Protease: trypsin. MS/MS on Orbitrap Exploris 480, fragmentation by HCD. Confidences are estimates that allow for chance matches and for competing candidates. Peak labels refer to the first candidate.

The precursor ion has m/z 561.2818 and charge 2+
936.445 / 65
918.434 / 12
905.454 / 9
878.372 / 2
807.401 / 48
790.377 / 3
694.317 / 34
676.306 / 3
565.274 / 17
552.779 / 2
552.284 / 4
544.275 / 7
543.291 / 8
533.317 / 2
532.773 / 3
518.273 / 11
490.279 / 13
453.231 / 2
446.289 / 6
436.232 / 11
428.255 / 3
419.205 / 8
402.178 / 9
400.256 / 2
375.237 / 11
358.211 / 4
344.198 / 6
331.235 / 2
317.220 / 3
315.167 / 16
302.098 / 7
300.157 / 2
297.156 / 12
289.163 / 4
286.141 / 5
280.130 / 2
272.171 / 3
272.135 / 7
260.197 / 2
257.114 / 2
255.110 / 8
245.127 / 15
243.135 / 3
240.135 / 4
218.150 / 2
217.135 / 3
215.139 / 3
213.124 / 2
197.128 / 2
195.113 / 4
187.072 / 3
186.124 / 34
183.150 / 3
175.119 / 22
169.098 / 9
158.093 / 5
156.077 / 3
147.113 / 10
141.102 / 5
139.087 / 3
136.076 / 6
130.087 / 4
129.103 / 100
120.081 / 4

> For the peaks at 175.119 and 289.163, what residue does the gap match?
Gap: 114.044 | Match: asparagine (N) | Residue mass: 114.043

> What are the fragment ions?
175.119: y1 +R; 289.163: y2 +N; 436.232: y3 +F; 565.274: y4 +E; 694.317: y5 +E; 807.401: y6 +L; 936.445: y7 +E; 532.773: y8++ +K; 186.124: b2 +GK; 315.167: b3 +E; 428.255: b4 +L; 158.093: y1-NH3; 272.135: y2-NH3; 419.205: y3-NH3; 676.306: y5-H2O; 790.377: y6-NH3; 918.434: y7-H2O; 169.098: b2-NH3; 297.156: b3-H2O; 400.256: a4; 552.284: precursor-H2O++; 215.139: int EL-CO; 243.135: int EL; 120.081: imm F

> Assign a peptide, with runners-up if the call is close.
GKELEEFNR
P(correct): 99%

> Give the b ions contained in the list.
b2, b3 and b4.